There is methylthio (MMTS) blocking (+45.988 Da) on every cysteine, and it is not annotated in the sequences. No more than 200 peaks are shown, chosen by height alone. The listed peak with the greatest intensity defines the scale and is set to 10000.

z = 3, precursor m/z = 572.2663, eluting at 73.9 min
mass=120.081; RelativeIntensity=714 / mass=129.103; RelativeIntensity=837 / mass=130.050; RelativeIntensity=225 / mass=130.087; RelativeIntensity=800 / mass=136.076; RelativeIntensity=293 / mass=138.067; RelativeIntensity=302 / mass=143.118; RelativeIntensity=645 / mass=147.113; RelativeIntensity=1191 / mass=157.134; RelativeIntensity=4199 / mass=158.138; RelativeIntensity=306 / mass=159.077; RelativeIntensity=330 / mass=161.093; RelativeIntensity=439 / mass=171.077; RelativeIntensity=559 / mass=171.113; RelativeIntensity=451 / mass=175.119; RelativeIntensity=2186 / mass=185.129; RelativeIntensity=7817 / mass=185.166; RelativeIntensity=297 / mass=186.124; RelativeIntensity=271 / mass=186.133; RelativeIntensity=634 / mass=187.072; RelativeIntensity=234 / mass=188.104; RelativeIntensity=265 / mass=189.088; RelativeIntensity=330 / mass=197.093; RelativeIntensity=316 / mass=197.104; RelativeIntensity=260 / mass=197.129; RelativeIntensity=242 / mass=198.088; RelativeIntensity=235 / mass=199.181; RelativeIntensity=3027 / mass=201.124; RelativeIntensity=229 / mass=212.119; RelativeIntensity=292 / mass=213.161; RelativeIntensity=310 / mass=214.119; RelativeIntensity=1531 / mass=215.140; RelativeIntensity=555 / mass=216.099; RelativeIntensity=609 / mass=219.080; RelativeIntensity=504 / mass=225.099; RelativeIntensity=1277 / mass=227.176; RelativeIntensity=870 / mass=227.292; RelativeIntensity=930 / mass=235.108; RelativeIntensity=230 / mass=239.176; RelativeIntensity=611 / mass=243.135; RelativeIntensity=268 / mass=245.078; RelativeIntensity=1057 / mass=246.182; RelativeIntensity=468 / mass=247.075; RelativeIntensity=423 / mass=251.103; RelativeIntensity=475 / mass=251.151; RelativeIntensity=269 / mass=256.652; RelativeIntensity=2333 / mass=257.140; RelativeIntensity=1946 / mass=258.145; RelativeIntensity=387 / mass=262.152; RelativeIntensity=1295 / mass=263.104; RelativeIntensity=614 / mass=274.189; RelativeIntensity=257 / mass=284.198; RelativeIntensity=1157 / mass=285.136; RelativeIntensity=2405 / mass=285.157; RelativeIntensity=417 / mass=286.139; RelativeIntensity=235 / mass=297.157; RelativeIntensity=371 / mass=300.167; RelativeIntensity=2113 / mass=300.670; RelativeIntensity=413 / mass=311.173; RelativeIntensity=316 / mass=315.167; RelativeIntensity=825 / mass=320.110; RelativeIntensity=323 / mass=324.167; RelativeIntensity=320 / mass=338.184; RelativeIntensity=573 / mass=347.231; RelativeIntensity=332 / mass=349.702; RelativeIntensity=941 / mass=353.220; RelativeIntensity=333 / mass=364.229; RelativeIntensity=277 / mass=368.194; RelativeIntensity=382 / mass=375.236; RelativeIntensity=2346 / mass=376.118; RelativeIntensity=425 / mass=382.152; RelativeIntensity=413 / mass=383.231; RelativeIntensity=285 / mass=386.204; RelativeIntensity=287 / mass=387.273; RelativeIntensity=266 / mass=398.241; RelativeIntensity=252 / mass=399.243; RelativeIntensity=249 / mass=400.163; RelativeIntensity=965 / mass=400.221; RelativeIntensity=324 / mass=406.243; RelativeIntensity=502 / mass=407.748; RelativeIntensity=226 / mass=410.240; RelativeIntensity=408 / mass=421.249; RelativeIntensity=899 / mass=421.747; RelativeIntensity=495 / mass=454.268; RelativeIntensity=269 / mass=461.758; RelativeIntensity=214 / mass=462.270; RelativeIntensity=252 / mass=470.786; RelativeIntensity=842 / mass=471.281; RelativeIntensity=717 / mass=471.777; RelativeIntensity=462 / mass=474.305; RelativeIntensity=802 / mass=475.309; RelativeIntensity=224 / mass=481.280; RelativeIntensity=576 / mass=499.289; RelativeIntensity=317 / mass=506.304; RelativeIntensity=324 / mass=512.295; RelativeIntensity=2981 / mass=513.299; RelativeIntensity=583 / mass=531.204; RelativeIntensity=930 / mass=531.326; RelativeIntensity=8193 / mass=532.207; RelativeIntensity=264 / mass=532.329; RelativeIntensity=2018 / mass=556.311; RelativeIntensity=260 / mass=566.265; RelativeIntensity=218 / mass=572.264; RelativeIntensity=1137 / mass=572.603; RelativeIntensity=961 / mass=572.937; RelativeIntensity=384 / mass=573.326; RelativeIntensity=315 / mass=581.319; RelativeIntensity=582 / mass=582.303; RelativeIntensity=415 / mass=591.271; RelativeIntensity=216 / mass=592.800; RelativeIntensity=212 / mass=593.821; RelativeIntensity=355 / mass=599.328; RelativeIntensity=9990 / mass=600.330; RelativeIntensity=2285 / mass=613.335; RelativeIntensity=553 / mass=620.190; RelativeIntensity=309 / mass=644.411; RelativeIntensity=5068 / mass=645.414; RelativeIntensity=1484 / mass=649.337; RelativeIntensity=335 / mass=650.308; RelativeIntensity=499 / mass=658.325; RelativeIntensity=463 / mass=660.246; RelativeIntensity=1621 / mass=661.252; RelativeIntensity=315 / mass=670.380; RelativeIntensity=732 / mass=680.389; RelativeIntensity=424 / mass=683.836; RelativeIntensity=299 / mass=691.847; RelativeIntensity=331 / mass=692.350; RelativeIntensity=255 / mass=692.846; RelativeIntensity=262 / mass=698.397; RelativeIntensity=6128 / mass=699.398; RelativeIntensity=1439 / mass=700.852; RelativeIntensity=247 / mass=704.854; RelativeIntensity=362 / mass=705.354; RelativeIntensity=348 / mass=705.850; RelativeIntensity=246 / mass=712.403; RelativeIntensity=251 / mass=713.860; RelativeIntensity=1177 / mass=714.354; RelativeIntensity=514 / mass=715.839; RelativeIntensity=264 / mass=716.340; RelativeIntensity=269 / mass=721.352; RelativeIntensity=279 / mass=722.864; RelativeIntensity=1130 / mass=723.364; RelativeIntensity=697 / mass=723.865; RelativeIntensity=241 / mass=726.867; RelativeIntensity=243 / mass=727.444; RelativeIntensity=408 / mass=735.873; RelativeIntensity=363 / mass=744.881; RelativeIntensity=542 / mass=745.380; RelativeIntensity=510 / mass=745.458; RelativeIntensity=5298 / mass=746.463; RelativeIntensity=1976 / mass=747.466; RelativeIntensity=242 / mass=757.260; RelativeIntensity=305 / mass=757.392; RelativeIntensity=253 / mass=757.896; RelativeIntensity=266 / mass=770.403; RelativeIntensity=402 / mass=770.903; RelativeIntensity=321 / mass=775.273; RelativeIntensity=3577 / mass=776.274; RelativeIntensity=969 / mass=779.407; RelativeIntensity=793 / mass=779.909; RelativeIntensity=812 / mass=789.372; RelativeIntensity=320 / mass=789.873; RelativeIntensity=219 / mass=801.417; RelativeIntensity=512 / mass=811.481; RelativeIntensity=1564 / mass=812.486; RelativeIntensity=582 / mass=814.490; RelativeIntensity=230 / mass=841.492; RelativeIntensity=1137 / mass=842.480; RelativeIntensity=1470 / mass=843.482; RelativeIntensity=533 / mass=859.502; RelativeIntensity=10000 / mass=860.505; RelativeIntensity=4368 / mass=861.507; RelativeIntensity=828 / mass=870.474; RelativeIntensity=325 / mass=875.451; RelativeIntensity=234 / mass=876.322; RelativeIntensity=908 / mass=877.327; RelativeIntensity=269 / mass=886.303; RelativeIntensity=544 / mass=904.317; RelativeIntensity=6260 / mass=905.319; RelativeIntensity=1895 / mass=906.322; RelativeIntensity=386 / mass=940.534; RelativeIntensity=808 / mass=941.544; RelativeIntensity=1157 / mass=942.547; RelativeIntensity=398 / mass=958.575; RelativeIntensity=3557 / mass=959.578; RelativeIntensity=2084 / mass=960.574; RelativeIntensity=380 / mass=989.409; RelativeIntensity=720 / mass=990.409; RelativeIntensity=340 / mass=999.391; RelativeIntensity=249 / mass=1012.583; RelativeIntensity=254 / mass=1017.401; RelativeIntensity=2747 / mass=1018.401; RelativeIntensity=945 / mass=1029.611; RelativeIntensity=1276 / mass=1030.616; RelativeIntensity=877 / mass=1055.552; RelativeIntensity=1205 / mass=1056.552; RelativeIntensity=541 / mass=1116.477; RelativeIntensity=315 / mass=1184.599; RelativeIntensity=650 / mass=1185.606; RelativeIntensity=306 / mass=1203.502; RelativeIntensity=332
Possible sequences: {"HFDMEDELVSHISR": "firm"}
Mods: none | Chemical formula: C73H111N21O25S | Precursor error: -0.6 ppm | Explained intensity: 43% | Backbone bonds with an ion: 13 of 13 | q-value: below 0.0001 | Observed mass: 1713.777 Da | Residues whose order the peaks leave open: none
Annotated peaks: 175.119: y1 +R, 262.152: y2 +S, 375.236: y3 +I, 512.295: y4 +H, 256.652: y4²⁺, 599.328: y5 +S, 300.167: y5²⁺, 698.397: y6 +V, 349.702: y6²⁺, 811.481: y7 +L, 406.243: y7²⁺, 1055.552: y9 +DE, 1184.599: y10 +E, 592.800: y10²⁺, 658.325: y11²⁺ +M, 715.839: y12²⁺ +D, 789.372: y13²⁺ +F, 285.136: b2 +HF, 400.163: b3 +D, 531.204: b4 +M, 660.246: b5 +E, 775.273: b6 +D, 904.317: b7 +E, 1017.401: b8 +L, 1116.477: b9 +V, 1203.502: b10 +S, 581.319: y5-H2O, 582.303: y5-NH3, 680.389: y6-H2O, 461.758: y8-H2O²⁺, 382.152: b3-H2O, 757.260: b6-H2O, 886.303: b7-H2O, 999.391: b8-H2O, 257.140: a2, 876.322: a7, 989.409: a8, 566.265: precursor-H2O³⁺, 572.264: precursor³⁺, 185.166: internal LV-CO, 197.104: internal SH-CO, 201.124: internal IS, 213.161: internal LV, 215.140: internal EL-CO, 219.080: internal DM-CO, 225.099: internal SH, 235.108: internal FD-CO, 243.135: internal EL, 245.078: internal ED, 247.075: internal DM, 251.151: internal HI, 263.104: internal FD, 324.167: internal VSH, 338.184: internal SHI, 376.118: internal DME, 120.081: imm. F, 258.145: a2+i, 286.139: b2+i, 300.670: y5²⁺+i, 513.299: y4+i, 532.207: b4+i, 572.603: precursor³⁺+i, 572.937: precursor³⁺+2i, 600.330: y5+i, 661.252: b5+i, 699.398: y6+i, 716.340: y12²⁺+i, 776.274: b6+i, 789.873: y13²⁺+i, 812.486: y7+i, 877.327: a7+i, 905.319: b7+i, 906.322: b7+2i, 990.409: a8+i, 1018.401: b8+i, 1056.552: y9+i, 1185.606: y10+i

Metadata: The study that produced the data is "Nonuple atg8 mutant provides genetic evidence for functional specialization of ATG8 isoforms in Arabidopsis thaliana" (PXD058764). The sample was prepared from Arabidopsis thaliana. Experimental condition: strain: Col-0; material: seedlings, 7-day-old; extract: streptavidin pull-down of biotinylated proteins, on-bead trypsin digest. Enzymatic digestion was performed using trypsin. MS2 spectra: HCD, acquired on Orbitrap Exploris 480.